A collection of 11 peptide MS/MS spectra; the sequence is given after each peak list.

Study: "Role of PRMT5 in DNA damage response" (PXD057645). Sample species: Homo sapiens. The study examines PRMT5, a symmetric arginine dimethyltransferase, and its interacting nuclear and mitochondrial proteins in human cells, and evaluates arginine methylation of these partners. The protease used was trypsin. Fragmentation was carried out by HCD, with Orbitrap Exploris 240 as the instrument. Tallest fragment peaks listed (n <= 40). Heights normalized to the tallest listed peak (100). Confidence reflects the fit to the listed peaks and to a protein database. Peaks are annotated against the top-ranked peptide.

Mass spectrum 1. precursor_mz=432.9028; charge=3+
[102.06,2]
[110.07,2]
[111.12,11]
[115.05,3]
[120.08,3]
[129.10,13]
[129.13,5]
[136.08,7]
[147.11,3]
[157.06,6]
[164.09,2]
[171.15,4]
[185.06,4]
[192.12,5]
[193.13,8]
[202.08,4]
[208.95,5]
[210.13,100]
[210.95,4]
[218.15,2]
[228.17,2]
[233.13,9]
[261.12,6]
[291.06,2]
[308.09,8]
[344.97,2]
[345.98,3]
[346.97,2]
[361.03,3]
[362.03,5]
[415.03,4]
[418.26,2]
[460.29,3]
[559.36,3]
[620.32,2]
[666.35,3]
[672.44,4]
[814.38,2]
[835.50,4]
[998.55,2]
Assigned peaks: 147.11: y(1) +K, 460.29: y(4) +KQG, 559.36: y(5) +V, 672.44: y(6) +I, 835.50: y(7) +Y, 418.26: y(7)^2+, 202.08: b(2) +SN, 129.10: y(1)-H2O, 185.06: b(2)-NH3, 136.08: Y immonium
Putative IDs:
1) SNPYYIVKQGK, probability 90%
Modified residues: none
Backbone bonds with an ion: 6 of 10
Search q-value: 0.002
Taxon: Homo sapiens
Order not fixed by the main ion series: S1-N2, P3-Y4, K8-G10

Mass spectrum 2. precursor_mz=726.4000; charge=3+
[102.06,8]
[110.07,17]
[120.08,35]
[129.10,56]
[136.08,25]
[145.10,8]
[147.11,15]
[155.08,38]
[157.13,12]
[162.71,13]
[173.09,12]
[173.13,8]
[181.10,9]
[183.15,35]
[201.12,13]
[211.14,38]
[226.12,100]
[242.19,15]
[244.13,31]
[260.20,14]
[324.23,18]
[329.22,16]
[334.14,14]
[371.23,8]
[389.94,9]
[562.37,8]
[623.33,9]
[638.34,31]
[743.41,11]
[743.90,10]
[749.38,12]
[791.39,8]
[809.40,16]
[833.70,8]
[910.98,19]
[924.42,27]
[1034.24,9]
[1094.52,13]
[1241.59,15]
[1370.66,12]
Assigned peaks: 147.11: y(1) +K, 260.20: y(2) +L, 623.33: y(5) +SFE, 809.40: y(7) +GE, 924.42: y(8) +D, 1094.52: y(10) +GI, 1241.59: y(11) +F, 749.38: y(13)^2+ +KQ, 910.98: y(16)^2+ +PLL, 173.09: b(2) +AT, 244.13: b(3) +A, 129.10: y(1)-H2O, 242.19: y(2)-H2O, 371.23: y(3)-H2O, 791.39: y(7)-H2O, 155.08: b(2)-H2O, 226.12: b(3)-H2O, 145.10: a(2), 183.15: int(LP-CO), 211.14: int(LP), 324.23: int(LPL), 102.06: E immonium, 120.08: F immonium
Putative IDs:
1) ATALPLLKQFGIDGESFELK, probability 99%
Modified residues: none
Backbone bonds with an ion: 11 of 19
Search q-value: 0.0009
Taxon: Homo sapiens
Order not fixed by the main ion series: A1-T2, P5-L7, K8-Q9, G11-I12, G14-E15, S16-E18

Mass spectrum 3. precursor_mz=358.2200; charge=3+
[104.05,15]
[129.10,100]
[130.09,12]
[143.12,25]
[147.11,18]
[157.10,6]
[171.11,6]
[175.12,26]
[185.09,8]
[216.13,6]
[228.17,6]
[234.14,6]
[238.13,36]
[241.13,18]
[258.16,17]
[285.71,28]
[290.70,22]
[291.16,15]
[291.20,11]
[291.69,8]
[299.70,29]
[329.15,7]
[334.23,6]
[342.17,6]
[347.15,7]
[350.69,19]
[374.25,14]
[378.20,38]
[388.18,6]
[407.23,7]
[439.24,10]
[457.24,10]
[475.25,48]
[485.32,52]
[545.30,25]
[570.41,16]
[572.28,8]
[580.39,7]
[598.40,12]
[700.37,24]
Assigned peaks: 147.11: y(1) +K, 234.14: y(2) +S, 291.16: y(3) +G, 378.20: y(4) +S, 475.25: y(5) +P, 238.13: y(5)^2+, 258.16: b(2) +TR, 485.32: b(4) +VK, 598.40: b(5) +L, 299.70: b(5)^2+, 129.10: y(1)-H2O, 130.09: y(1)-NH3, 216.13: y(2)-H2O, 457.24: y(5)-H2O, 241.13: b(2)-NH3, 580.39: b(5)-H2O, 290.70: b(5)-H2O^2+, 570.41: a(5), 157.10: int(PS-CO), 185.09: int(PS), 228.17: int(VK), 329.15: int(PSGS)
Putative IDs:
1) TRVKLPSGSK, probability 99%
Modified residues: none
Backbone bonds with an ion: 7 of 9
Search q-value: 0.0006
Taxon: Homo sapiens
Order not fixed by the main ion series: T1-R2, V3-K4

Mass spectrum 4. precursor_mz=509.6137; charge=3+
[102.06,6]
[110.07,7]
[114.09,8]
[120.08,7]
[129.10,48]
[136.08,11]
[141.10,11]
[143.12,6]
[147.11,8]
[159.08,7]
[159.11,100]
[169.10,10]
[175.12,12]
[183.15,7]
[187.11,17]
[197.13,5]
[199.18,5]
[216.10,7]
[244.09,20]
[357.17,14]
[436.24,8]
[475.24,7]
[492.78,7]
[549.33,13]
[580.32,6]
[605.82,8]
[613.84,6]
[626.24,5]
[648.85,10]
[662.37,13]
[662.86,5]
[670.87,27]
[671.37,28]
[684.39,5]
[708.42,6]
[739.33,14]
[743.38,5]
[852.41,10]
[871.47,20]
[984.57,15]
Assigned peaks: 147.11: y(1) +K, 580.32: y(5), 708.42: y(6) +K, 871.47: y(7) +Y, 436.24: y(7)^2+, 984.57: y(8) +I, 492.78: y(8)^2+, 549.33: y(9)^2+ +L, 613.84: y(10)^2+ +E, 670.87: y(11)^2+ +N, 187.11: b(2) +SV, 662.37: b(11)^2+, 129.10: y(1)-H2O, 169.10: b(2)-H2O, 159.11: a(2), 216.10: int(NE-CO), 244.09: int(NE), 357.17: int(NEL), 102.06: E immonium, 136.08: Y immonium, 671.37: y(11)^2+ isotope
Putative IDs:
1) SVNELIYKRGYGK, probability 99%
Modified residues: none
Backbone bonds with an ion: 9 of 12
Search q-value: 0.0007
Taxon: Homo sapiens
Order not fixed by the main ion series: S1-V2, R9-Y11

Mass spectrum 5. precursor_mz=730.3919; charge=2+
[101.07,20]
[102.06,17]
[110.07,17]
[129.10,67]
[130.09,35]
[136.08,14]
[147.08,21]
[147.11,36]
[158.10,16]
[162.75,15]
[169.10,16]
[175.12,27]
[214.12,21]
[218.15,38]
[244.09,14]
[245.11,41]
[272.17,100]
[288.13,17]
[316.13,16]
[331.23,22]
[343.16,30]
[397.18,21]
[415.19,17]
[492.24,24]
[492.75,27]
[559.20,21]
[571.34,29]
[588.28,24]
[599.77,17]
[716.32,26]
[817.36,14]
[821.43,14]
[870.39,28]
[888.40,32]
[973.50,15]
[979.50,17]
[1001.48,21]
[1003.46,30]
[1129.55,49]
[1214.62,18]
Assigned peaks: 147.11: y(1) +K, 218.15: y(2) +A, 331.23: y(3) +I, 716.32: b(6), 888.40: b(8) +AT, 1001.48: b(9) +L, 1129.55: b(10) +Q, 129.10: y(1)-H2O, 130.09: y(1)-NH3, 870.39: b(8)-H2O, 492.24: b(9)-H2O^2+, 101.07: Q immonium, 102.06: E immonium, 492.75: b(9)-H2O^2+ isotope
Putative IDs:
1) TRDEVDATLQIAK, probability 99%
Modified residues: none
Backbone bonds with an ion: 6 of 12
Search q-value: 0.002
Taxon: Homo sapiens
Order not fixed by the main ion series: T1-D6, A7-T8

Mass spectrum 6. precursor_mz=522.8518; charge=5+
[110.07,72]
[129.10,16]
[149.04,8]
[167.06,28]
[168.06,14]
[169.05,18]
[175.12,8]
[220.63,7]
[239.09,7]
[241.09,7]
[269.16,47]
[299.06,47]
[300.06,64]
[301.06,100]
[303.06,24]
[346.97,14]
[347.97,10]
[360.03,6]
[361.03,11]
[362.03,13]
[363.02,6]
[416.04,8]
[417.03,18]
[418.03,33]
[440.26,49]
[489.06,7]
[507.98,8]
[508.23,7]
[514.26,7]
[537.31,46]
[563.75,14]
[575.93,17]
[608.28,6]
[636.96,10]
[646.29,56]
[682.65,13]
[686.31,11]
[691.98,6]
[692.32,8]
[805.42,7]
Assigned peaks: 175.12: y(1) +R, 440.26: y(4) +PAP, 220.63: y(4)^2+, 537.31: y(5) +P, 269.16: y(5)^2+, 563.75: b(9)^2+, 575.93: b(17)^3+, 608.28: b(18)^3+ +P, 646.29: b(19)^3+ +N, 691.98: b(20)^3+ +H, 110.07: H immonium, 692.32: b(20)^3+ isotope
Putative IDs:
1) SYREFRGDDGRGGGTGGPNHPPAPR, probability 90%
Modified residues: none
Backbone bonds with an ion: 7 of 24
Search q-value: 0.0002
Taxon: Homo sapiens
Order not fixed by the main ion series: S1-D9, G10-G17, P22-P24

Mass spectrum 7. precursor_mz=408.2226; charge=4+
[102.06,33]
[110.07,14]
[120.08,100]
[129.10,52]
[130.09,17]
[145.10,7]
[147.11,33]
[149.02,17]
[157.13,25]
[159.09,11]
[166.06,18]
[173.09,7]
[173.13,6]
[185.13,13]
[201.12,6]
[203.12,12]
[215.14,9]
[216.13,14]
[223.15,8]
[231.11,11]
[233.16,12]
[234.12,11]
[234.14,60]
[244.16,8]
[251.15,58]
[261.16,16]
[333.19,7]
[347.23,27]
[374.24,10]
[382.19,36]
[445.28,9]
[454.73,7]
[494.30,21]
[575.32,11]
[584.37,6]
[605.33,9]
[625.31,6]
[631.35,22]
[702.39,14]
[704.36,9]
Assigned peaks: 147.11: y(1) +K, 234.14: y(2) +S, 347.23: y(3) +L, 494.30: y(4) +F, 251.15: b(2) +IH, 382.19: b(3) +M, 454.73: b(8)^2+, 129.10: y(1)-H2O, 130.09: y(1)-NH3, 216.13: y(2)-H2O, 605.33: y(5)-H2O, 223.15: a(2), 145.10: int(TA-CO), 173.09: int(TA), 173.13: int(LS-CO), 201.12: int(LS), 102.06: E immonium, 110.07: H immonium, 120.08: F immonium
Putative IDs:
1) IHMPEKTAVEFLSK, probability 99%
Modified residues: none
Backbone bonds with an ion: 7 of 13
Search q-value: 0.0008
Taxon: Homo sapiens
Order not fixed by the main ion series: I1-H2, P4-A8, V9-E10

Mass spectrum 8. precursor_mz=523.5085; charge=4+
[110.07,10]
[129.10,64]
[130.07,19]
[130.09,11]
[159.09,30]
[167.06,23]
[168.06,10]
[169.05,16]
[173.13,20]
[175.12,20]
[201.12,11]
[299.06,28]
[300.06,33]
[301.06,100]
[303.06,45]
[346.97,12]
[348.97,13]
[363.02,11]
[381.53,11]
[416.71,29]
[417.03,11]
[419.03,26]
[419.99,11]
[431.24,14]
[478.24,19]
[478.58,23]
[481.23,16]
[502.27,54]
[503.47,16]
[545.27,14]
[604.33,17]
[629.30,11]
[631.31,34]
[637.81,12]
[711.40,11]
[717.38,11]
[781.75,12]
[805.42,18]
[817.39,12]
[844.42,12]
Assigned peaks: 175.12: y(1) +R, 431.24: y(3) +QQ, 502.27: y(4) +A, 631.31: y(5) +E, 817.39: y(6) +W, 717.38: b(5), 416.71: b(6)^2+ +D, 481.23: b(7)^2+ +E, 545.27: b(8)^2+ +K, 637.81: b(10)^2+ +AN, 629.30: b(10)-NH3^2+, 159.09: W immonium
Putative IDs:
1) RRQFEDEKANWEAQQR, probability 99%
Modified residues: none
Backbone bonds with an ion: 9 of 15
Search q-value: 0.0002
Taxon: Homo sapiens
Order not fixed by the main ion series: R1-E5, A9-N10

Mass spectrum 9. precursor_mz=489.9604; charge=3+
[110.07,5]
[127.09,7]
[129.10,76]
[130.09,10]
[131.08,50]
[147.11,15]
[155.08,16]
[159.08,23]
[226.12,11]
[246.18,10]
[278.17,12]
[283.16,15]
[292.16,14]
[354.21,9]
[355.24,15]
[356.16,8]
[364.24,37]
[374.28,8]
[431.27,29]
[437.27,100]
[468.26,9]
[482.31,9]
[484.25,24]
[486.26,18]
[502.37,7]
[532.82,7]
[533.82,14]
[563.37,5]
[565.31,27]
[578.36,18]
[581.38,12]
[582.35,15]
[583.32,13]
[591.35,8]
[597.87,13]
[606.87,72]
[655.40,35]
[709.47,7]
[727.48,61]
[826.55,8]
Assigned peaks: 147.11: y(1) +K, 246.18: y(2) +V, 374.28: y(3) +K, 502.37: y(4) +K, 727.48: y(6) +PQ, 364.24: y(6)^2+, 826.55: y(7) +V, 578.36: y(11)^2+, 606.87: y(12)^2+ +G, 655.40: y(13)^2+ +P, 437.27: y(13)^3+, 159.08: b(2) +SA, 129.10: y(1)-H2O, 130.09: y(1)-NH3, 597.87: y(12)-H2O^2+, 131.08: a(2), 127.09: int(PG-CO), 155.08: int(PG), 226.12: int(PQ), 354.21: int(PQK), 356.16: int(PGGGS), 482.31: int(PQKK), 581.38: int(PQKKV)
Putative IDs:
1) SAPGGGSKVPQKKVK, probability 99%
Modified residues: none
Backbone bonds with an ion: 9 of 14
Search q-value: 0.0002
Taxon: Homo sapiens
Order not fixed by the main ion series: S1-A2, G5-K8, P10-Q11

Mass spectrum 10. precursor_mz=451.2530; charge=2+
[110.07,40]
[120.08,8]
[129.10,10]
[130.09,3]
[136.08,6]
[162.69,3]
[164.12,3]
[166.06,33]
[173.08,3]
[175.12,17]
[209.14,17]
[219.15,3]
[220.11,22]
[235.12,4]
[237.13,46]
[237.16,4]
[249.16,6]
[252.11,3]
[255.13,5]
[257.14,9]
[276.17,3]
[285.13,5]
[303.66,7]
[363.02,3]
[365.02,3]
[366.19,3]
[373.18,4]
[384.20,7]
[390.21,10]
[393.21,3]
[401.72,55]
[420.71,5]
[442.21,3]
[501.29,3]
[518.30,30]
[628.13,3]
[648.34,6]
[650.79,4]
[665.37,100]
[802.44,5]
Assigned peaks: 175.12: y(1) +R, 276.17: y(2) +T, 390.21: y(3) +N, 518.30: y(4) +K, 665.37: y(5) +F, 802.44: y(6) +H, 401.72: y(6)^2+, 237.13: b(2) +VH, 384.20: b(3) +F, 373.18: y(3)-NH3, 648.34: y(5)-NH3, 393.21: y(6)-NH3^2+, 366.19: b(3)-H2O, 209.14: a(2), 257.14: int(HF-CO), 285.13: int(HF), 110.07: H immonium, 120.08: F immonium
Putative IDs:
1) VHFKNTR, probability 99%
Modified residues: none
Backbone bonds with an ion: 6 of 6
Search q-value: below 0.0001
Taxon: Homo sapiens
Order not fixed by the main ion series: none

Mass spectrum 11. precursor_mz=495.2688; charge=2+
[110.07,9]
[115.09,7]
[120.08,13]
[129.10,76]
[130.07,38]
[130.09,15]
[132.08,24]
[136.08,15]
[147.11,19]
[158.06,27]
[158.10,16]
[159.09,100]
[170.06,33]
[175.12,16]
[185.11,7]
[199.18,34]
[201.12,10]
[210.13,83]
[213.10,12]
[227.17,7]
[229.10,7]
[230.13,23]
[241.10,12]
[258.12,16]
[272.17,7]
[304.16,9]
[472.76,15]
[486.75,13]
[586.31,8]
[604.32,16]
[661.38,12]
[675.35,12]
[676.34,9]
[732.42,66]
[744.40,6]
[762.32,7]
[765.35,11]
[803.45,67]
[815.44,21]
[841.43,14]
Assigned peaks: 147.11: y(1) +K, 661.38: y(5), 732.42: y(6) +A, 803.45: y(7) +A, 258.12: b(2) +WA, 586.31: b(5) +ATR, 129.10: y(1)-H2O, 130.09: y(1)-NH3, 201.12: y(2)-NH3, 230.13: a(2), 486.75: precursor-NH3^2+, 159.09: W immonium
Putative IDs:
1) WAATRWAK, probability 99%
Modified residues: none
Backbone bonds with an ion: 5 of 7
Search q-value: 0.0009
Taxon: Homo sapiens
Order not fixed by the main ion series: T4-R5, W6-A7